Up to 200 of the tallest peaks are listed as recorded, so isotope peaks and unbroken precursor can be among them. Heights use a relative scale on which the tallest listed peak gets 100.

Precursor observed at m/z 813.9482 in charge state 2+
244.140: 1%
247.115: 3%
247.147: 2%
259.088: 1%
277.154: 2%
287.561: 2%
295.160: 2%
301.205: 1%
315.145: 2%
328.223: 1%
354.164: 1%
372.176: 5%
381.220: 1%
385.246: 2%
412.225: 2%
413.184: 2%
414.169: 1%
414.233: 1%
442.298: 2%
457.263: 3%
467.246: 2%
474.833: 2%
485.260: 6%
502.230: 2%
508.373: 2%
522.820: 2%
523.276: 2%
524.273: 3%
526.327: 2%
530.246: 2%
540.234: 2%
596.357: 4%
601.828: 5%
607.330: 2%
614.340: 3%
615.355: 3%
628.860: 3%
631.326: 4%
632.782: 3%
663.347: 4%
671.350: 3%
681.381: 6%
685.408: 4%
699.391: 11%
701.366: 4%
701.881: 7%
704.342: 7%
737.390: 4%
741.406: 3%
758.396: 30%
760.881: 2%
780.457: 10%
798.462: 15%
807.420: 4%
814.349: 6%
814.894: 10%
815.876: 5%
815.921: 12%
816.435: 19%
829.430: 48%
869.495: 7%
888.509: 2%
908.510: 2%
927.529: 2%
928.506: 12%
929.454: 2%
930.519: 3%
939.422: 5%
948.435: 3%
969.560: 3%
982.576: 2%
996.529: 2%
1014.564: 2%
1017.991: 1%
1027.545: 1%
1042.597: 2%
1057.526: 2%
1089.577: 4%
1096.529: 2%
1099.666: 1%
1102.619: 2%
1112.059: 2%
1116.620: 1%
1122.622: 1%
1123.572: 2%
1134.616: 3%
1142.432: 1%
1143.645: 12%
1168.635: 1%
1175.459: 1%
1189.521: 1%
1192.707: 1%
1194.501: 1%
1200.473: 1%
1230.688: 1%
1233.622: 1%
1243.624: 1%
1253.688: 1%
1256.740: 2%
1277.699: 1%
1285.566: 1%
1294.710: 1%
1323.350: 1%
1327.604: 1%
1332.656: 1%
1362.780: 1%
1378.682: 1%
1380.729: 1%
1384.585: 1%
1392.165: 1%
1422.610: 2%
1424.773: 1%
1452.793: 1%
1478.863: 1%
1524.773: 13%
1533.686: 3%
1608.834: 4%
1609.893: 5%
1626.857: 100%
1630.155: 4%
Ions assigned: 614.340 y(5), 701.366 y(6) +S, 758.396 y(7) +G, 829.430 y(8) +A, 928.506 y(9) +V, 259.088 b(2) +EE, 372.176 b(3) +L, 485.260 b(4) +L, 699.391 b(5) +K[hydroxyisobutyryl], 798.462 b(6) +V, 869.495 b(7) +A, 354.164 b(3)-H2O, 467.246 b(4)-H2O, 681.381 b(5)-H2O, 780.457 b(6)-H2O, 908.510 b(8)-H2O, 996.529 b(9)-NH3, 457.263 a(4), 385.246 int(K[hydroxyisobutyryl]VA)
Sequences that fit:
#1 EELLK[hydroxyisobutyryl]VAGSPGWVR	strong, 90%
Chemical formula: C74H119N19O22
Precursor error: +2.5 ppm
Bond coverage: 8 of 13
Protein: Amino acid transporter heavy chain SLC3A2 (Slc3a2, P10852)
Protein positions: 60-73
Precursor neutral mass: 1625.882 Da
Residues the ladder does not order: P10-R14

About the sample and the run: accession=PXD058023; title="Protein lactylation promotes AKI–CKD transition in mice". Sample organism: Mus musculus. Recorded for this sample: material: kidney. Enzyme: trypsin. The spectra were recorded on timsTOF Pro. Charge deconvolution was applied to those fragments whose charge was readable.